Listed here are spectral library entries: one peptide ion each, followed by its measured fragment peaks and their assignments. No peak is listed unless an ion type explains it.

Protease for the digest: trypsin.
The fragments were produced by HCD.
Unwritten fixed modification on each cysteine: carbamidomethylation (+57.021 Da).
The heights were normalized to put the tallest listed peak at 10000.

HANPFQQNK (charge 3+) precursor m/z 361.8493
-----
1. 84.045, 2170 [Imm-Q-NH3]
2. 84.081, 2413 [Imm-K-NH3]
3. 87.056, 305 [Imm-N]
4. 101.072, 1461 [Imm-Q]
5. 110.072, 4102 [Imm-H]
6. 120.081, 10000 [Imm-F]
7. 129.103, 3667 [y1-H2O]
8. 130.087, 1671 [y1-NH3]
9. 147.113, 4407 [y1]
10. 181.109, 312 [a2]
11. 209.105, 1776 [b2]
12. 244.129, 471 [y2-NH3]
13. 261.156, 1190 [y2]
14. 305.136, 3682 [b3-H2O]
15. 323.146, 5698 [b3]
16. 371.205, 344 [y3-H2O]
17. 372.187, 651 [y3-NH3]
18. 420.199, 1732 [b4]
19. 499.263, 1070 [y4-H2O]
20. 500.248, 2317 [y4-NH3]
21. 517.273, 580 [y4]
-----
Certainty: 99%

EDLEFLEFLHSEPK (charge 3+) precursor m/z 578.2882
-----
1. 120.081, 10000 [Imm-F]
2. 129.103, 2656 [y1-H2O]
3. 130.086, 964 [y1-NH3]
4. 147.113, 1941 [y1]
5. 217.083, 1150 [a2]
6. 226.155, 873 [y2-H2O]
7. 227.066, 1514 [b2-H2O]
8. 244.166, 4966 [y2]
9. 245.076, 2295 [b2]
10. 340.151, 1460 [b3-H2O]
11. 354.141, 1265 [internal-HSE]
12. 390.202, 1530 [internal-LEF]
13. 460.242, 1453 [y4]
14. 469.194, 820 [b4-H2O]
15. 484.748, 1154 [y8-H2O 2+]
16. 550.296, 1111 [y9 2+]
17. 597.301, 3411 [y5]
18. 623.828, 1121 [y10 2+]
19. 710.386, 1886 [y6]
20. 857.448, 2747 [y7]
21. 968.487, 839 [y8-H2O]
22. 986.496, 3342 [y8]
23. 1099.577, 1396 [y9]
-----
Certainty: 99%

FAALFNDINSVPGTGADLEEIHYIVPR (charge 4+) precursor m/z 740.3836
-----
1. 219.113, 2795 [b2]
2. 228.134, 676 [internal-IN]
3. 229.118, 1094 [internal-DI]
4. 230.078, 586 [internal-ND]
5. 244.093, 490 [internal-GAD]
6. 255.146, 758 [y2-NH3]
7. 256.129, 1071 [internal-PGT]
8. 272.172, 3342 [y2]
9. 290.150, 3169 [b3]
10. 313.150, 563 [internal-PGTG]
11. 343.162, 562 [internal-NDI]
12. 371.240, 2654 [y3]
13. 375.242, 692 [a4]
14. 377.145, 1090 [internal-FND]
15. 384.188, 757 [internal-PGTGA]
16. 392.727, 885 [y6 2+]
17. 403.234, 1307 [b4]
18. 484.325, 2141 [y4]
19. 490.229, 1118 [internal-LFND]
20. 499.215, 2063 [internal-PGTGAD]
21. 550.308, 661 [b5]
22. 589.642, 2242 [y16 3+]
23. 589.976, 2766 [y16 3+ iso1]
24. 634.852, 724 [y10 2+]
25. 647.390, 4226 [y5]
26. 756.400, 1302 [y13 2+]
27. 762.350, 671 [b7-NH3]
28. 779.372, 2272 [b7]
29. 784.447, 4685 [y6]
30. 806.921, 1257 [y14 2+]
31. 835.431, 1675 [y15 2+]
32. 874.955, 1323 [y16-H2O 2+]
33. 883.959, 10000 [y16 2+]
34. 892.457, 974 [b8]
35. 897.536, 1913 [y7]
36. 1026.574, 2378 [y8]
37. 1075.521, 1185 [b10-H2O]
38. 1093.532, 1039 [b10]
39. 1155.617, 2671 [y9]
40. 1268.705, 2222 [y10]
41. 1383.731, 1573 [y11]
42. 1511.784, 704 [y13]
-----
Certainty: 99%

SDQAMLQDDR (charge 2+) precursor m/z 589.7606
-----
1. 84.045, 4997 [Imm-Q-NH3]
2. 86.097, 7377 [Imm-L/I]
3. 101.071, 10000 [Imm-Q]
4. 175.072, 1247 [a2]
5. 175.119, 3937 [y1]
6. 203.066, 1983 [b2]
7. 290.146, 3042 [y2]
8. 331.124, 1909 [b3]
9. 402.161, 1406 [b4]
10. 405.172, 994 [y3]
11. 533.234, 2016 [y4]
12. 646.317, 3203 [y5]
13. 777.356, 3676 [y6]
14. 848.392, 3277 [y7]
-----
Certainty: 99%